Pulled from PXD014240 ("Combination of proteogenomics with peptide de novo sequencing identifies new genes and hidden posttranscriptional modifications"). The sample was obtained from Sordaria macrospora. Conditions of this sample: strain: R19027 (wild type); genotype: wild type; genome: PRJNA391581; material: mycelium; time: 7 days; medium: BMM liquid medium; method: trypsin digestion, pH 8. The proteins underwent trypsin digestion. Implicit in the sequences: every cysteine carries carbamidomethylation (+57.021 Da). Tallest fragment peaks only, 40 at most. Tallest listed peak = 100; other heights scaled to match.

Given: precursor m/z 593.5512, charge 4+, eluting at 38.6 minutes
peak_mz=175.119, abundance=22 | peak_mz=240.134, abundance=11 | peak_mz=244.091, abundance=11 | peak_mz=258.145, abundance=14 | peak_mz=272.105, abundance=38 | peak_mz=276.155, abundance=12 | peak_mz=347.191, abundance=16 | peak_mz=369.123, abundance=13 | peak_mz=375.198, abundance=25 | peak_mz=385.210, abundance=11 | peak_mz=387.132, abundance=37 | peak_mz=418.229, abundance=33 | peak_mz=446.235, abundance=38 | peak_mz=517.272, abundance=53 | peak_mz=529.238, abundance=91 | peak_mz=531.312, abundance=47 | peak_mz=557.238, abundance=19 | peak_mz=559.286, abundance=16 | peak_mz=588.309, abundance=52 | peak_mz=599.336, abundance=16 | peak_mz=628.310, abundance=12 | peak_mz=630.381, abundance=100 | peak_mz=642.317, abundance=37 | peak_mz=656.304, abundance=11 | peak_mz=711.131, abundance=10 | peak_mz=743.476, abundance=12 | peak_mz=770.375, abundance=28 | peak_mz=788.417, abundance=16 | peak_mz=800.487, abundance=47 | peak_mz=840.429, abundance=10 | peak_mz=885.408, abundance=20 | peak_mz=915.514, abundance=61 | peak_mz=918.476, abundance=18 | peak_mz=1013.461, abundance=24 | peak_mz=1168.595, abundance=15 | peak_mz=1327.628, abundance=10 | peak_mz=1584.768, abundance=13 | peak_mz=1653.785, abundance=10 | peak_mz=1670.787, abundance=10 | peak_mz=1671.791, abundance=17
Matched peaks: 175.119 y_1 | 375.198 y_3 | 446.235 y_4 | 517.272 y_5 | 588.309 y_6 | 788.417 y_8 | 529.238 b_4 | 642.317 b_5 | 770.375 b_6 | 885.408 b_7 | 1013.461 b_8 | 1670.787 b_14 | 1584.768 y_15-NH3 | 1653.785 b_14-NH3 | 240.134 EK-H2O internal | 244.091 EN internal | 258.145 EK internal | 1671.791 b_14 iso1
Matches:
* RENELQDQIAEKESIAAAAER, probability 99%
Modified residues: none
Chemical formula: C97H163N31O38
Calculated monoisotopic mass: 2370.1775 Da
Precursor mass error: -0.8 ppm
Explained intensity: 46%
Species: Sordaria macrospora
Stretches of unproven order: R1-E4, I9-E13, A19-E20